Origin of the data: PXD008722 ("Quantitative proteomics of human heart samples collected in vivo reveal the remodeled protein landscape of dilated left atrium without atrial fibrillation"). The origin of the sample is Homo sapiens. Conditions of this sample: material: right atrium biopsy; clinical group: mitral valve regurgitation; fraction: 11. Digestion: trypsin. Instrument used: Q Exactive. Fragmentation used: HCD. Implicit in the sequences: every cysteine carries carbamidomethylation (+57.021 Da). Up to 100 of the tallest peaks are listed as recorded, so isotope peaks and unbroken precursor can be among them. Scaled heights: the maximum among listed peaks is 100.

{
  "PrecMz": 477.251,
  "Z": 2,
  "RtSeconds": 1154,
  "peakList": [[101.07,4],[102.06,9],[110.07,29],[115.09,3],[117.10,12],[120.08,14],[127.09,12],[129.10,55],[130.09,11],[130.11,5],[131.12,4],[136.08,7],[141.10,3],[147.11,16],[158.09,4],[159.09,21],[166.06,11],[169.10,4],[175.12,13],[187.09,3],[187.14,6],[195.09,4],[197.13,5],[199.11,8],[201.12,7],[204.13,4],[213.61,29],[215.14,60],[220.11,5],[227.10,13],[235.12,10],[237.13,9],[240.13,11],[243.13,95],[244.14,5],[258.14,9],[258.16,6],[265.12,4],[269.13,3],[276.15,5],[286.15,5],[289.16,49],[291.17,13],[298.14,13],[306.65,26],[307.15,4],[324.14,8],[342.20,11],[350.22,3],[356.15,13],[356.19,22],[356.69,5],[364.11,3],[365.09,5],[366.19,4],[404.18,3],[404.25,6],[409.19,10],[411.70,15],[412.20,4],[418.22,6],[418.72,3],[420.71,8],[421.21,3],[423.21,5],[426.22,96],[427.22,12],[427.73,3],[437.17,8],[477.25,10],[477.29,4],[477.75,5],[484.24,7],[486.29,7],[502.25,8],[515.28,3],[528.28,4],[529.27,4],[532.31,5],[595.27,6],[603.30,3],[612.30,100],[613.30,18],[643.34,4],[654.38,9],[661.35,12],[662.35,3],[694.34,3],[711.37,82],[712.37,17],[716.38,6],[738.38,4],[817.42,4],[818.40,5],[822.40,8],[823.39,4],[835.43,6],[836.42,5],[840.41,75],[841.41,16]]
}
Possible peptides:
- LEVWHGGR - 0.99
Mods: none; Explained intensity: 68%; Cleavages seen: 6 of 7; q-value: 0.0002; Protein: Soluble scavenger receptor cysteine-rich domain-containing protein SSC5D (SSC5D, A1L4H1); Order not shown by the fragments: none
Ions assigned:
175.12  y1
289.16  y3
426.22  y4
213.61  y4²⁺
612.30  y5
306.65  y5²⁺
711.37  y6
356.19  y6²⁺
840.41  y7
420.71  y7²⁺
243.13  b2
342.20  b3
528.28  b4
158.09  y1-NH3
409.19  y4-NH3
595.27  y5-NH3
298.14  y5-NH3²⁺
694.34  y6-NH3
822.40  y7-H2O
823.39  y7-NH3
411.70  y7-H2O²⁺
215.14  a2
477.25  prec²⁺
195.09  int HG
258.16  int VW-CO
286.15  int VW
324.14  int WH
423.21  int VWH
102.06  E immonium
110.07  H immonium
159.09  W immonium
244.14  b2 M+1
307.15  y5²⁺ M+1
356.69  y6²⁺ M+1
412.20  y7-H2O²⁺ M+1
421.21  y7²⁺ M+1
427.22  y4 M+1
477.75  prec²⁺ M+1
613.30  y5 M+1
712.37  y6 M+1
841.41  y7 M+1